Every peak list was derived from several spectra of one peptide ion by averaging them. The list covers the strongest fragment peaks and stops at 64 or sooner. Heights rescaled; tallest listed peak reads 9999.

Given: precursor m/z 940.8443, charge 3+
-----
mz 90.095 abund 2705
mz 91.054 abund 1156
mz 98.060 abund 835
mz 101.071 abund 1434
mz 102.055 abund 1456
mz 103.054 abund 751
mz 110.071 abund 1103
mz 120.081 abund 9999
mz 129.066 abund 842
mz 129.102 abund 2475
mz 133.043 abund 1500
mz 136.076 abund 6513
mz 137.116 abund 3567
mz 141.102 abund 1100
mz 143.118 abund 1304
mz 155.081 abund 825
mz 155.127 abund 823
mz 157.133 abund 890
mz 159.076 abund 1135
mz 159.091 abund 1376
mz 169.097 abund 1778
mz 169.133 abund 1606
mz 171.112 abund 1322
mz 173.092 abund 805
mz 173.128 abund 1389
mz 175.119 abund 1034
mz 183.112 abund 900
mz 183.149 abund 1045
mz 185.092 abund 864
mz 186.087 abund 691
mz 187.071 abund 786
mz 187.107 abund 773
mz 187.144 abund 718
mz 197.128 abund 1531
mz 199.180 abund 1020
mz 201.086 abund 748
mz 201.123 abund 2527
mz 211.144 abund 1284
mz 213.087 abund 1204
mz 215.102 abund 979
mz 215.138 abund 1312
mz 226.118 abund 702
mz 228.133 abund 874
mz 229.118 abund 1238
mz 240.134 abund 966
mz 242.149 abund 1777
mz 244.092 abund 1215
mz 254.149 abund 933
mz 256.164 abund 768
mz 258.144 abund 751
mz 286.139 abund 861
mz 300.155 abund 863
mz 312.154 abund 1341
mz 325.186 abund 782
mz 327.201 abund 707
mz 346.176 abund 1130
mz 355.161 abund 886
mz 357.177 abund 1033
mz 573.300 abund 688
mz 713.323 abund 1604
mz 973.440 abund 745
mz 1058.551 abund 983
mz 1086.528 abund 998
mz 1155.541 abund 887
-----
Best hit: LK(+8)DMALEDVLIITGELDENLFLAAR(+10) [toss-up] / VANLTAFTPDFKITKTIVNGNEVVTQ [long shot]
Peaks accounted for, taking the likeliest candidate:
imm(E): 102.06
imm(F): 120.08
b3^2+: 183.11
b4-NH3^2+: 240.13
y2: 256.16
y3: 327.20
y9: 1058.55

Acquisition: The specimen is from Escherichia coli. These are HCD spectra.